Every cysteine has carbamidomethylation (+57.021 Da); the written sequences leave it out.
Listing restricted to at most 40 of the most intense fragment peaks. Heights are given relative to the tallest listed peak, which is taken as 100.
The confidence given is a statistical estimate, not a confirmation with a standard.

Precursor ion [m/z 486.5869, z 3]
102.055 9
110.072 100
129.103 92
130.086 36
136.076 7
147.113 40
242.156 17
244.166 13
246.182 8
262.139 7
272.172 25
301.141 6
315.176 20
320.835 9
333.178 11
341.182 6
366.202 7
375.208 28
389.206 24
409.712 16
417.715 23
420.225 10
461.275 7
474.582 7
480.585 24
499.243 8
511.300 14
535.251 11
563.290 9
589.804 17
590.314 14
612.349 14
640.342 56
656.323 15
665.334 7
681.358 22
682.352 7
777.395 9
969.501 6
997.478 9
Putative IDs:
1) GTRPVEHGYKADK, 0.99
Calculated mass: 1456.7423 Da; Mass error: -2.3 ppm; Share of listed intensity explained: 79%; Cleavages seen: 9 of 12; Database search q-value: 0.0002; From protein: Fibrinogen alpha chain (LOC106578169, A0A1S3N9Y0); Location: 30-42; Taxon: Salmo salar; Measured neutral mass: 1456.739 Da; Order not shown by the fragments: G1-R3, P4-V5
Identified fragments: {"147.113": "y1", "262.139": "y2", "333.178": "y3", "461.275": "y4", "681.358": "y6", "341.182": "y6++", "409.712": "y7++", "315.176": "b3", "511.300": "b5", "640.342": "b6", "777.395": "b7", "389.206": "b7++", "417.715": "b8++", "997.478": "b9", "499.243": "b9++", "563.290": "b10++", "656.323": "b12++", "129.103": "y1-H2O", "130.086": "y1-NH3", "589.804": "b11-H2O++", "612.349": "a6", "480.585": "precursor-H2O+++", "420.225": "int. GYKA", "102.055": "imm E", "110.072": "imm H", "136.076": "imm Y"}

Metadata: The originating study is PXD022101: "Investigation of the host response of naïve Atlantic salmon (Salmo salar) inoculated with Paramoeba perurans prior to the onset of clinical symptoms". The sample is from Salmo salar. Naive Atlantic salmon were challenged with the amoeba Paramoeba perurans, the cause of amoebic gill disease, and gill and serum were sampled from unchallenged controls and at 2, 3, 4, 7, 9, 11 and 14 days post-inoculation (four fish per timepoint). Label-free proteomics compared each timepoint with naive controls to characterise the early host immune response. This deposit holds serum runs only. The sample: material: blood serum. For digestion, trypsin was used. MS/MS on Q Exactive, fragmentation by HCD.